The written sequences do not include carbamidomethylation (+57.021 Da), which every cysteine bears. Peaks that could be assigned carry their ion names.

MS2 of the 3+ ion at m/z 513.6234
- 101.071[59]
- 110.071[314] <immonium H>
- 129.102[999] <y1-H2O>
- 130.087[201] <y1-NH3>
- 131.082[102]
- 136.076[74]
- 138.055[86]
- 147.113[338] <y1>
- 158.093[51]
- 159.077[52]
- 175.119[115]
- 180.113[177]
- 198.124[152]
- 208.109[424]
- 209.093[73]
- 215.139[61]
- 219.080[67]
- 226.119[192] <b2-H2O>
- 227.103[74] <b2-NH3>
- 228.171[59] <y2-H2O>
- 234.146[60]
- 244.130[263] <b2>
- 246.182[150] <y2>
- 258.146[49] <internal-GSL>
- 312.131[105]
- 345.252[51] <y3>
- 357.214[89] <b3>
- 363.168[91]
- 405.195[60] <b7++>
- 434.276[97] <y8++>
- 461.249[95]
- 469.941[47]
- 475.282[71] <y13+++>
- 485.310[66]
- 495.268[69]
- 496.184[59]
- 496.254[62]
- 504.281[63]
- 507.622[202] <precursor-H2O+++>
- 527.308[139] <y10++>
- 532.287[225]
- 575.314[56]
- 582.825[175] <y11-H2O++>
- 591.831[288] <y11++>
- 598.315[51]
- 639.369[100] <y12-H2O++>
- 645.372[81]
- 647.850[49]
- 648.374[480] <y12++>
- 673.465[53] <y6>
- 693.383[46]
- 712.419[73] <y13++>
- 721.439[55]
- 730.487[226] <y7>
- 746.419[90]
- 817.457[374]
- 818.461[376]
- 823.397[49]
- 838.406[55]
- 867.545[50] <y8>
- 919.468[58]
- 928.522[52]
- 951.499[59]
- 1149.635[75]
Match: N[Deamidated]KIEGEHGSLKVVK [0.99]
Elemental formula: C67H115N19O22
Monoisotopic mass: 1537.8464 Da
Mass error: +1.3 ppm
Order not shown by the fragments: G5-E6, S9-K11

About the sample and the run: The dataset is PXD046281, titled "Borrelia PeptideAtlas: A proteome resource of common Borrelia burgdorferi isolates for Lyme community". Species: Borreliella burgdorferi.